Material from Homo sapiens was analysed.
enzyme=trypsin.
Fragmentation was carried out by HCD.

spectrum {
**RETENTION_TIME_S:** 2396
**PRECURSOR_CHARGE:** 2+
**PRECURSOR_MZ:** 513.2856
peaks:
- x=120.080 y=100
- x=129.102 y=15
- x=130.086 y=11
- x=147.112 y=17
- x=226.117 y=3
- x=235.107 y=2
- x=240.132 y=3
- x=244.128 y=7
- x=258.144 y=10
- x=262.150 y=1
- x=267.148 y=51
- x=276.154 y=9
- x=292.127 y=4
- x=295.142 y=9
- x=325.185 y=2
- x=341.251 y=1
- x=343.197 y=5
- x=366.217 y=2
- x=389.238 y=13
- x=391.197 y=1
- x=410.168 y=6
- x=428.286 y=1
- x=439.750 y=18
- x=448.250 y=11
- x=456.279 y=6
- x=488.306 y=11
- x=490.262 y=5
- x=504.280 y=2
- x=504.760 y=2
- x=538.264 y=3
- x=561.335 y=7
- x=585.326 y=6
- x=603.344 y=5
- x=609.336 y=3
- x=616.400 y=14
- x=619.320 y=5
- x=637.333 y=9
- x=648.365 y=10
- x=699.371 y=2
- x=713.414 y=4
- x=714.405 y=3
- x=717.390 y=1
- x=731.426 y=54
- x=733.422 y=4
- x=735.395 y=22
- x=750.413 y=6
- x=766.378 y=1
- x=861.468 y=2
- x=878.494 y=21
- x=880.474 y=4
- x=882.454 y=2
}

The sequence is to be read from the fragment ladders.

A precursor at m/z 513.2856 with charge 2+ means a neutral mass of 1024.557 Da.

Beginning at water plus a proton (19.018), read the y ions from the C-terminus:
y1 147.112: +128.094 = K
y2 276.154: +129.042 = E
y3 389.238: +113.084 = L/I
y4 488.306: +99.068 = V
y5 616.400: +128.094 = K
y6 731.426: +115.026 = D
y7 878.494: +147.068 = F
Gap between the last y ion and the whole peptide (MH+): 147.07 = F

For the b series, read from the N-terminus and start from a proton (1.007):
b2 295.142: +294.135 = possibly F + F
b3 410.168: +115.026 = D
b4 538.264: +128.096 = K
b5 637.333: +99.069 = V
b6 750.413: +113.080 = L/I
Step from the final b ion to the whole peptide (MH+ - H2O): 257.14 = a gap (could be E + K, or R + T, in either order)

Result: FFDKVIEK, 1024.559 Da (calculated). The steps do not tell L from I, so the letters chosen there are not shown by the ladders.

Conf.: 0.99
Fragment assignments:
mz,ion
147.112,y1
276.154,y2
389.238,y3
488.306,y4
616.400,y5
731.426,y6
366.217,y6^2
878.494,y7
439.750,y7^2
295.142,b2
410.168,b3
538.264,b4
637.333,b5
750.413,b6
129.102,y1-H2O
130.086,y1-NH3
258.144,y2-H2O
713.414,y6-H2O
714.405,y6-NH3
861.468,y7-NH3
619.320,b5-H2O
267.148,a2
609.336,a5
504.280,precursor-H2O^2
244.128,DK internal
341.251,KVI internal
343.197,DKV internal
391.197,FDK internal
456.279,DKVI internal
490.262,FDKV internal
120.080,imm. F